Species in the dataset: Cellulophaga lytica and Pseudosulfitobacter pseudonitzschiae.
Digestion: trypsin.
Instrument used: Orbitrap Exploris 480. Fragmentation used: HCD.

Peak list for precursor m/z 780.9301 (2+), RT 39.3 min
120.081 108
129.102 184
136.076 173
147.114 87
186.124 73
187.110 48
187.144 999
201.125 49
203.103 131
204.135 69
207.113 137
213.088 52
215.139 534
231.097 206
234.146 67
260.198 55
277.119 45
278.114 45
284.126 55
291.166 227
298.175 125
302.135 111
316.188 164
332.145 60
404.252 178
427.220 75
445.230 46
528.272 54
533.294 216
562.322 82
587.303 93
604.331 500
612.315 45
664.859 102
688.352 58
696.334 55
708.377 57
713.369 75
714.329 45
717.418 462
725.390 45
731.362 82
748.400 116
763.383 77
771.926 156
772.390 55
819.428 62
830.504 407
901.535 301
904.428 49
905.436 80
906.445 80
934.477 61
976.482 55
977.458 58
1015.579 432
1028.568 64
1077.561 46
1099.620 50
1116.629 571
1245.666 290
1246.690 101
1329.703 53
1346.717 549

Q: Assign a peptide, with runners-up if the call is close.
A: TLTETNALLAELSGK (99%)

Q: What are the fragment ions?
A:
m/z 147.114: y1
m/z 204.135: y2
m/z 291.166: y3
m/z 404.252: y4
m/z 533.294: y5
m/z 604.331: y6
m/z 717.418: y7
m/z 830.504: y8
m/z 901.535: y9
m/z 1015.579: y10
m/z 1116.629: y11
m/z 1245.666: y12
m/z 1346.717: y13
m/z 215.139: b2
m/z 316.188: b3
m/z 445.230: b4
m/z 731.362: b7
m/z 1028.568: b10
m/z 129.102: y1-H2O
m/z 186.124: y2-H2O
m/z 187.110: y2-NH3
m/z 587.303: y6-NH3
m/z 1329.703: y13-NH3
m/z 664.859: y13-H2O^2
m/z 298.175: b3-H2O
m/z 427.220: b4-H2O
m/z 528.272: b5-H2O
m/z 714.329: b7-NH3
m/z 187.144: a2
m/z 771.926: precursor-H2O^2
m/z 201.125: internal-LS
m/z 203.103: internal-TE-CO
m/z 213.088: internal-TE-H2O
m/z 231.097: internal-TE
m/z 332.145: internal-TET

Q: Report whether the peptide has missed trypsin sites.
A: Count: 0.

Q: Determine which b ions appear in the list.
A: b2, b3, b4, b7 and b10.

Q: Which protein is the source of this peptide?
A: Triosephosphate isomerase (tpiA, F0RGF4, Cellulophaga lytica), residues 15 to 29.